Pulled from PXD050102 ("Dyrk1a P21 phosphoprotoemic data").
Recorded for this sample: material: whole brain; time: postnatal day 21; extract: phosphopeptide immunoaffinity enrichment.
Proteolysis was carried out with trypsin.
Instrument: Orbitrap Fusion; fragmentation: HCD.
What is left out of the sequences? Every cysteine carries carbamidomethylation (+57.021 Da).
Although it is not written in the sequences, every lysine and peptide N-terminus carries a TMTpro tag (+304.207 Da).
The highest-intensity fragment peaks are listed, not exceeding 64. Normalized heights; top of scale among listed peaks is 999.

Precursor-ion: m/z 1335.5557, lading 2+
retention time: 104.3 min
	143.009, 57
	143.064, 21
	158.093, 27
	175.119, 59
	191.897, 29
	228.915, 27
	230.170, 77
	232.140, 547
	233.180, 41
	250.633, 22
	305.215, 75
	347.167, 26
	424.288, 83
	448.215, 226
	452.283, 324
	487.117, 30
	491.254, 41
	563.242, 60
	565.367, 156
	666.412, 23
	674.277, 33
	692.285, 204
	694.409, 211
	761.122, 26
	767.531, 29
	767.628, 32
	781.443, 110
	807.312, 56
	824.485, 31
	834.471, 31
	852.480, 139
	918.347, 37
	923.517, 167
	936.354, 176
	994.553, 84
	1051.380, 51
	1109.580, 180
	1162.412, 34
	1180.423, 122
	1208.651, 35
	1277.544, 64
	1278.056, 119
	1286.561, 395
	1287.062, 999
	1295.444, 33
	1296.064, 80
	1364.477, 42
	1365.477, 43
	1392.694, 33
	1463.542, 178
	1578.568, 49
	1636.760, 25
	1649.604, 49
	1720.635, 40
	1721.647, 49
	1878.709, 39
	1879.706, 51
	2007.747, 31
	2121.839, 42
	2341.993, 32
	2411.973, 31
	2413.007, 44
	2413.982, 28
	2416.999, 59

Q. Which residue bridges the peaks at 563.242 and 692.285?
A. The gap is 129.043, which matches glutamate (E), residue mass 129.043.

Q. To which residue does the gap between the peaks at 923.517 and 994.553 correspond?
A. The spacing comes out at 71.036. That corresponds to alanine (A), residue mass 71.037.

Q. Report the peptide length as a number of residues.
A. A total of 21 residues.

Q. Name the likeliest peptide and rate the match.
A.
#1 FLESAAADVS[+79.9663]DEDEDEDTDGR	99%

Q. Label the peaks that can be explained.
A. 1287.062 (prec-H3PO4²⁺+i), 232.140 (y2), 1286.561 (prec-H3PO4²⁺), 452.283 (b1), 448.215 (y4), 694.409 (b3), 692.285 (y6), 1109.580 (b8), 1463.542 (y13-H3PO4), 936.354 (y8), 923.517 (b6), 565.367 (b2), 852.480 (b5), 1180.423 (y10), 781.443 (b4), 994.553 (b7), 424.288 (a1), 305.215 (tag ion), 563.242 (y5), 175.119 (y1), 807.312 (y7), 1879.706 (y18-H3PO4+i), 1051.380 (y9), 1721.647 (y16-H3PO4+i), 1649.604 (y15-H3PO4), 1578.568 (y14-H3PO4), 1365.477 (y12-H3PO4+i), 1364.477 (y12-H3PO4), 1720.635 (y16-H3PO4), 1878.709 (y18-H3PO4), 918.347 (y8-H2O), 1208.651 (b9), 1162.412 (y10-H2O), 1392.694 (b11-H3PO4), 1295.444 (y11), 674.277 (y6-H2O), 834.471 (b5-H2O), 2007.747 (y19-H3PO4), 824.485 (a5), 158.093 (y1-NH3), 347.167 (y3), 1636.760 (b13-H3PO4), 666.412 (a3)

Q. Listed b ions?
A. b1, b2, b3, b4, b5, b6, b7, b8 and b9.